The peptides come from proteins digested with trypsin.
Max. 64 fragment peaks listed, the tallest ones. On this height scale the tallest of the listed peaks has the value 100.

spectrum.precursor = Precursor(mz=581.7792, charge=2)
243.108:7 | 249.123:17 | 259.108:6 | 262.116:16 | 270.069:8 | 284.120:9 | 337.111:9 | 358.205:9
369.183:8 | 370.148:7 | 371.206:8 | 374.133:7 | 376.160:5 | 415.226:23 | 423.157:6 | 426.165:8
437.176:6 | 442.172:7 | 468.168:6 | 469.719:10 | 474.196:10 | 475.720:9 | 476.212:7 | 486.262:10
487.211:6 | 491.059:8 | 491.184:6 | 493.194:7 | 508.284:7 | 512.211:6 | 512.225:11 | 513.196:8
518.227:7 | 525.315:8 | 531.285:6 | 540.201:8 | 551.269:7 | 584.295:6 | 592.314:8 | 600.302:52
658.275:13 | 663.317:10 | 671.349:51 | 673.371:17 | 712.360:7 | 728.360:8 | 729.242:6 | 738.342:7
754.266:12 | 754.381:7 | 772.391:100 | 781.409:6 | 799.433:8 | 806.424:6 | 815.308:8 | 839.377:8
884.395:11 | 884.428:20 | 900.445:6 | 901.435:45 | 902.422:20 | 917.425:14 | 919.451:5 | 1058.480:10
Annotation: 358.21 is y3 +NPK, 415.23 is y4 +G, 486.26 is y5 +A, 600.30 is y6 +N, 671.35 is y7 +A, 772.39 is y8 +T, 901.44 is y9 +E, 262.12 is b2 +NF, 754.38 is y8-H2O, 884.40 is y9-NH3, 374.13 is b3-NH3, 474.20 is b4-H2O, 243.11 is int NAG
Peptide matches:
  NFETANAGNPK (99%)
Modifications: none
Molecular formula: C49H75N15O18
Precursor error: +2.1 ppm
Intensity explained: 44%
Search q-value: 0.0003
Precursor neutral mass: 1161.544 Da